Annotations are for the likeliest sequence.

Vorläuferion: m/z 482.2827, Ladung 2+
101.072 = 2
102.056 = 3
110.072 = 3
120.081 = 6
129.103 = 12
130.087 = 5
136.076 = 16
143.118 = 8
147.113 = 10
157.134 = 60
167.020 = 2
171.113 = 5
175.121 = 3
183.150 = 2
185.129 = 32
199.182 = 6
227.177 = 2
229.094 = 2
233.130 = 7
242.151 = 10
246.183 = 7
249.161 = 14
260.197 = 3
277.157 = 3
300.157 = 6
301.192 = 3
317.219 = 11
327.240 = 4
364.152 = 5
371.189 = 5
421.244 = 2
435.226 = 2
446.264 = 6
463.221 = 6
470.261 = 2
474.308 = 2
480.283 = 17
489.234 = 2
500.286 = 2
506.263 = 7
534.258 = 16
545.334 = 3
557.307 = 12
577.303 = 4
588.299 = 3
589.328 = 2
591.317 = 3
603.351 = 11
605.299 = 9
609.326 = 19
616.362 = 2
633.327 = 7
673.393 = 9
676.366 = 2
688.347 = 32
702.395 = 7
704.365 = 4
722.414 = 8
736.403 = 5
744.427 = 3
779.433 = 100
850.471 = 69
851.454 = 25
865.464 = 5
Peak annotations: 147.113 = y1, 246.183 = y2, 317.219 = y3, 480.283 = y4, 609.326 = y5, 722.414 = y6, 779.433 = y7, 850.471 = y8, 185.129 = b2, 242.151 = b3, 129.103 = y1-H2O, 130.087 = y1-NH3, 591.317 = y5-H2O, 157.134 = a2, 143.118 = int. GL-CO, 171.113 = int. GL, 300.157 = int. GLE, 364.152 = int. EYA, 463.221 = int. GLEY, 102.056 = immonium E, 136.076 = immonium Y
Interpretation: LAGLEYAVK [99%]
Elemental formula: C45H74N10O13; Calculated mass: 962.5437 Da; Mass error: +7.4 ppm; Organism: Nitratidesulfovibrio vulgaris

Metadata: The study covers Nitratidesulfovibrio vulgaris str. Hildenborough and Methanococcus maripaludis S2. The sample: material: whole cells; medium: CCMA medium, anaerobic, 37 °C; time: stationary phase. Enzyme: trypsin. The instrument was Orbitrap Exploris 480, and the fragmentation method was HCD.